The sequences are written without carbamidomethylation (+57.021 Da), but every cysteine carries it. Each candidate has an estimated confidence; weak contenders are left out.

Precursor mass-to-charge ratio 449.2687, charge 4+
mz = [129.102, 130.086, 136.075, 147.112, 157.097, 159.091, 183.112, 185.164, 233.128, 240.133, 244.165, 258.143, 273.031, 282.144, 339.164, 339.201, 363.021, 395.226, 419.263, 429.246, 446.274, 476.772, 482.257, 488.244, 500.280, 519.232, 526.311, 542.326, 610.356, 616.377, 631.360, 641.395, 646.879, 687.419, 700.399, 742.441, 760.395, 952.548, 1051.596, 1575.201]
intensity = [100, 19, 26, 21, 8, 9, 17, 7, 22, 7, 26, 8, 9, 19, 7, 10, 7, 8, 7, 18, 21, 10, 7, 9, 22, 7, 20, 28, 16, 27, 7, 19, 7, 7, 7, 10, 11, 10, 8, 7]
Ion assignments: 147.112: y1 | 395.226: y3 | 482.257: y4 | 610.356: y5 | 419.263: y7(2+) | 952.548: y8 | 476.772: y8(2+) | 1051.596: y9 | 526.311: y9(2+) | 646.879: y12(2+) | 129.102: y1-H2O | 130.086: y1-NH3 | 136.075: imm Y
Putative peptide: LKPYGALVDKVKSFTK [very strong]
PTMs: none | Calculated mass: 1793.0451 Da | Error: +0.3 ppm | Intensity explained: 42% | From protein: Collagen alpha-1(VI) chain (COL6A1, P12109) | Location: 52-67 | Organism: Homo sapiens

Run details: The biological material was derived from Homo sapiens. The sample was digested using trypsin. Spectra were acquired by HCD fragmentation.